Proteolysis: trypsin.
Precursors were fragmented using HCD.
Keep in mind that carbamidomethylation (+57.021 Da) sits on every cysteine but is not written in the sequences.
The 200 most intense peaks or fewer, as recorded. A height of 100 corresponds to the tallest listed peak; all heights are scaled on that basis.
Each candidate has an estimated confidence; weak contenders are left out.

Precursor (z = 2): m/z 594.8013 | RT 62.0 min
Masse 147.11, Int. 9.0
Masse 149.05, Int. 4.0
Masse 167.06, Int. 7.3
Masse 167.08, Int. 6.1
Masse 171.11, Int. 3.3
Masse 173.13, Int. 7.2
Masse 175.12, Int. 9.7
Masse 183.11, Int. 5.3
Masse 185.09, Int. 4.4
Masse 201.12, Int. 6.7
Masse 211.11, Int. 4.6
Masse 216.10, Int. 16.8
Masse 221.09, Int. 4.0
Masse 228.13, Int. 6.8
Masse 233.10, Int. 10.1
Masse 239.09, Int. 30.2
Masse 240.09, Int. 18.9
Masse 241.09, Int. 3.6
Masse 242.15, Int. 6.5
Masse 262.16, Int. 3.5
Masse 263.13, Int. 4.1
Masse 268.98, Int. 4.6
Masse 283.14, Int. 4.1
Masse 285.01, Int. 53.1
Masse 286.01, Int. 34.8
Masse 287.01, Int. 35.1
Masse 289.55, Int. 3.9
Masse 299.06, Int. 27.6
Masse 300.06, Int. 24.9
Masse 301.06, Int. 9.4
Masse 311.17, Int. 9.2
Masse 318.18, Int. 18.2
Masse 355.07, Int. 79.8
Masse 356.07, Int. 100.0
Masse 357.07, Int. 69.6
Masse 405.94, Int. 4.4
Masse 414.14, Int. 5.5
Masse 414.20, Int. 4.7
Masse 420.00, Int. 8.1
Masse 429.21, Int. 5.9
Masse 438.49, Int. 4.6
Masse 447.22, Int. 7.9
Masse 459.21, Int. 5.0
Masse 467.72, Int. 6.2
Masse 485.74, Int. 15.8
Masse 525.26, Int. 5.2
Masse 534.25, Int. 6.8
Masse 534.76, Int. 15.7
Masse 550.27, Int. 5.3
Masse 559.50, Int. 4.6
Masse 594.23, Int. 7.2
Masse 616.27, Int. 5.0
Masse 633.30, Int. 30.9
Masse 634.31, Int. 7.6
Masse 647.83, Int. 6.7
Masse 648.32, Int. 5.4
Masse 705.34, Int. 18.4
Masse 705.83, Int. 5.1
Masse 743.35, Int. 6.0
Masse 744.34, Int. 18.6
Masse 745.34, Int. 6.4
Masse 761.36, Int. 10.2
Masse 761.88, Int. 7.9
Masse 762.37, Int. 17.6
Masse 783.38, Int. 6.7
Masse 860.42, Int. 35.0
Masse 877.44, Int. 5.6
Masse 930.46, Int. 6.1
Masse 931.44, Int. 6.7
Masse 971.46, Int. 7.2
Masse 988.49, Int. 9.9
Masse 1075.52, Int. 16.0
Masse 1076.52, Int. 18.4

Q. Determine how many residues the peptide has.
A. Length: 10 residues.

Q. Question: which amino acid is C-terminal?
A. That is lysine (K).

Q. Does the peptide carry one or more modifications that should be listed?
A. The answer is no.

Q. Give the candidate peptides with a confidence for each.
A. ISQVQWEGNK
Estimated confidence: 99%

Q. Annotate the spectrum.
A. y1 = 147.11, y3 = 318.18, y4 = 447.22, y5 = 633.30, y6 = 761.36, y7 = 860.42, y8 = 988.49, y9 = 1075.52, b2 = 201.12, y4-H2O = 429.21, y5-NH3 = 616.27, y6-H2O = 743.35, y6-NH3 = 744.34, y8-NH3 = 971.46, y8-H2O++ = 485.74, b2-H2O = 183.11, b3-H2O = 311.17, a2 = 173.13, y5 iso1 = 634.31, y6-NH3 iso1 = 745.34, y9 iso1 = 1076.52

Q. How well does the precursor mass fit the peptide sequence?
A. With a calculated m/z of 594.8040, the error comes to -4.6 ppm.